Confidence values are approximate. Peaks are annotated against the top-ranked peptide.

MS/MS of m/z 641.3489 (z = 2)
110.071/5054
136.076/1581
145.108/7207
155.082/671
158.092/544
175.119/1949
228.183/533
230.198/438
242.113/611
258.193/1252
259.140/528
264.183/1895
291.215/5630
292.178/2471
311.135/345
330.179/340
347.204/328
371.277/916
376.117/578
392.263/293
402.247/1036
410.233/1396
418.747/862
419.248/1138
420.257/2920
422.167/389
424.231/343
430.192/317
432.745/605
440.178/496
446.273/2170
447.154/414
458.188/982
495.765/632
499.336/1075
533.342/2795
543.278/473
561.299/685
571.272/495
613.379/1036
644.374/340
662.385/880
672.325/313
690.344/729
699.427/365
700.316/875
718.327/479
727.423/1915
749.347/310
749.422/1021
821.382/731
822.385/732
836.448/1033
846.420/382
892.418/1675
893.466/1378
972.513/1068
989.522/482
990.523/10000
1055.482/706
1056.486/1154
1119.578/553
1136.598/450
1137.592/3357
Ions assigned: 291.215 = y1, 420.257 = y2, 533.342 = y3, 662.385 = y4, 749.422 = y5, 836.448 = y6, 893.466 = y7, 990.523 = y8, 495.765 = y8++, 292.178 = b1, 402.247 = y2-H2O, 644.374 = y4-H2O, 972.513 = y8-H2O, 264.183 = a1, 242.113 = int. PGS, 458.188 = int. PGSSE, 571.272 = int. PGSSEL, 145.108 = cleaved tag
Match: (itraq4)-FPGSSELEK(itraq4)
Posterior probability: 0.99
Monoisotopic mass: 1280.6856 Da; Intensity explained: 50%; Protein match: 4930432K09Rik protein (Prr27, Q3SYJ2); Organism: Mus musculus; Stretches of unproven order: none

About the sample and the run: Sample: Mus musculus. Sample details: material: sperm; itraq mix: Cmtm4 knockout and wild type. The protein sample was treated with trypsin for digestion. The instrument was Q Exactive.